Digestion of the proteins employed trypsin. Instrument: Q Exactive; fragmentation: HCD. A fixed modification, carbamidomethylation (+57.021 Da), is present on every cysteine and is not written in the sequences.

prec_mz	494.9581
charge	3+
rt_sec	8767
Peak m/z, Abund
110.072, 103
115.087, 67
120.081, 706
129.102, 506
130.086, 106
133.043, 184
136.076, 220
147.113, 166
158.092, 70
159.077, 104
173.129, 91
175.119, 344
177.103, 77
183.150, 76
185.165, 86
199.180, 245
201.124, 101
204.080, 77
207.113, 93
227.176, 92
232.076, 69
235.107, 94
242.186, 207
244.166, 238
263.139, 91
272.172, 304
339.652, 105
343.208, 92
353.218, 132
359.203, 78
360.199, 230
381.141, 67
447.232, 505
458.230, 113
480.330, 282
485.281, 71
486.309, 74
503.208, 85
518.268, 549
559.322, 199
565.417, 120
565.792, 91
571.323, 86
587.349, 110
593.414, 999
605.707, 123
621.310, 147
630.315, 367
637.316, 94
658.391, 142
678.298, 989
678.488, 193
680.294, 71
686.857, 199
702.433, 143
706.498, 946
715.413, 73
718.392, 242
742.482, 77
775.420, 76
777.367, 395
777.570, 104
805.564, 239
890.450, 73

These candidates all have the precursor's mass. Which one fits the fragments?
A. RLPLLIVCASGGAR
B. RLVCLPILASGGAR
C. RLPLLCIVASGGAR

Choose A, RLPLLIVCASGGAR. How many b and y ions does each candidate match? 12 for A, 4 for B and 7 for C.

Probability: 0.99
What each peak is: [(175.119, "y1 +R"), (360.199, "y4 +GGA"), (447.232, "y5 +S"), (518.268, "y6 +A"), (678.298, "y7 +C"), (339.652, "y7(2+)"), (777.367, "y8 +V"), (890.450, "y9 +I"), (480.330, "b4"), (593.414, "b5 +L"), (706.498, "b6 +I"), (805.564, "b7 +V"), (158.092, "y1-NH3"), (565.417, "a5"), (777.570, "a7"), (159.077, "internal-AS"), (199.180, "internal-LL-CO"), (204.080, "internal-CA-CO"), (227.176, "internal-LL"), (232.076, "internal-CA"), (133.043, "imm C(cam)")]